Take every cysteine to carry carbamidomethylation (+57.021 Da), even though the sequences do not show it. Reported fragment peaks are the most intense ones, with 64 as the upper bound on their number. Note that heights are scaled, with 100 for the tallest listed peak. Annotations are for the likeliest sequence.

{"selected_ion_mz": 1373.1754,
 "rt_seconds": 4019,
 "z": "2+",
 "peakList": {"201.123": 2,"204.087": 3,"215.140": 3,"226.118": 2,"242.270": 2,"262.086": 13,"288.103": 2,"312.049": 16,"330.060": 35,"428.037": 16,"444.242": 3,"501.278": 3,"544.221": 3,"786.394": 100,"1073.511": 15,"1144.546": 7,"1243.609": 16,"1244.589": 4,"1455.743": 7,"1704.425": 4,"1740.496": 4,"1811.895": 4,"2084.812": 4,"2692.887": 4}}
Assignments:
y4: 501.278
y7 +GPM: 786.394
y10 +ATD: 1073.511
y11 +A: 1144.546
y12 +V: 1243.609
y14 +LV: 1455.743
b2 +NM(ox): 262.086
IT internal: 215.140
PQ internal: 226.118
Plausible peptides:
1) NM(ox)ITGAAQMDGAILVVAATDGPMPQTR, high
2) NMITGAAQM(ox)DGAILVVAATDGPMPQTR, very low
Positional isomers that this scan does not fully resolve.
Modified residues: oxidation on M2
Formula: C114H193N33O39S3
Monoisotopic mass: 2744.3296 Da
Mass error: +2.4 ppm
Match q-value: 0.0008
Measured neutral mass: 2744.336 Da
Order taken from the database: N1-M2, I3-I13, L14-V15, A18-D20, G21-M23, P24-R27

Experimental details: The protease here was trypsin.